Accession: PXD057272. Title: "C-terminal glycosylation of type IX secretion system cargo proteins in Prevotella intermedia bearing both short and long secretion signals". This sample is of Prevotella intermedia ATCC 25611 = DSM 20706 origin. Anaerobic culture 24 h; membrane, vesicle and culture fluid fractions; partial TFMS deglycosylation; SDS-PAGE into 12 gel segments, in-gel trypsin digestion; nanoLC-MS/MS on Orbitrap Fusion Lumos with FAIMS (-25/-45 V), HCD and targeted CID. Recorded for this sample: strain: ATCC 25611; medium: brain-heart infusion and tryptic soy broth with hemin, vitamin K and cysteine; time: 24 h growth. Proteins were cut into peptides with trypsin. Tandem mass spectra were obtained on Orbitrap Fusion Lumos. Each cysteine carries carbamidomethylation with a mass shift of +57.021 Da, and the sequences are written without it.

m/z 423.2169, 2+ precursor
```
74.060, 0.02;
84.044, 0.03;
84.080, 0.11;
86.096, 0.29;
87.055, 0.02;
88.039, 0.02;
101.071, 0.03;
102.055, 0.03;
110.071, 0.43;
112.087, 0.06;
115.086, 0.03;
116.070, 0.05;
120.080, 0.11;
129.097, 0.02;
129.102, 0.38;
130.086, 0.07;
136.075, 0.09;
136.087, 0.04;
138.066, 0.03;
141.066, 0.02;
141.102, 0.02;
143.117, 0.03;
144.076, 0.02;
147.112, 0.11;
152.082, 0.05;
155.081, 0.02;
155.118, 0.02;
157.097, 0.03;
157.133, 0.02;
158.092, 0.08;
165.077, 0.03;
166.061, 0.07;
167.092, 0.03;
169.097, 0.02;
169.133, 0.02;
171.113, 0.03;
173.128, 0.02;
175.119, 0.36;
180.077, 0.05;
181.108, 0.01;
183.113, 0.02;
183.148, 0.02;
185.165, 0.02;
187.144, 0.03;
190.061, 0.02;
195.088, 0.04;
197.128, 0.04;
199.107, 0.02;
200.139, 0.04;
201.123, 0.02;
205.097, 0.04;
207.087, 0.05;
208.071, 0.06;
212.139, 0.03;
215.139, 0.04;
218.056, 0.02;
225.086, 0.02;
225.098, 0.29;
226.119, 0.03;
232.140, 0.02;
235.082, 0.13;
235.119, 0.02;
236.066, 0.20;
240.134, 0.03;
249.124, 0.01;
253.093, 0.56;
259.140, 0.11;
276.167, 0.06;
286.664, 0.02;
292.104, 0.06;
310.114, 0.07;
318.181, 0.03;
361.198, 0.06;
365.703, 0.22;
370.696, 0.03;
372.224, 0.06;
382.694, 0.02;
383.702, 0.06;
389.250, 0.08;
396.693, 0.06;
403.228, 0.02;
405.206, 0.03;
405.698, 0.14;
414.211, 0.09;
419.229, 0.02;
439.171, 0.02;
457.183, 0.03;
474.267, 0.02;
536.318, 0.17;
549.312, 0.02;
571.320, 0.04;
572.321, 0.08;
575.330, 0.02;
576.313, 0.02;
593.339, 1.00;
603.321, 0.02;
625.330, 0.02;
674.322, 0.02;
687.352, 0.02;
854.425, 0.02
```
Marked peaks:
ion	m/z
y1	175.119
y2	276.167
y3	389.250
y4	536.318
y5	593.339
y6++	365.703
b2	253.093
b3	310.114
b4	457.183
y1-NH3	158.092
y2-NH3	259.140
y3-NH3	372.224
y5-H2O	575.330
y5-NH3	576.313
b2-H2O	235.082
b3-H2O	292.104
b4-H2O	439.171
a1	88.039
a2	225.098
prec-H2O++	414.211
internal HG-CO	167.092
internal LT-CO	187.144
internal HG	195.088
internal LT-H2O	197.128
internal GF	205.097
internal LT	215.139
internal GFL	318.181
internal GFLT	419.229
immonium T	74.060
immonium L/I	86.096
immonium H	110.071
immonium R-NH3	112.087
immonium F	120.080
Peptide matches: {"DHGFLTR": "99%"}
Elemental formula: C37H56N12O11; Share of listed intensity explained: 62%; Cleavages seen: 6 of 6; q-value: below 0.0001; From protein: Small ribosomal subunit protein uS9 (rpsI, A0A1P8JMN2); Position in protein: 98-104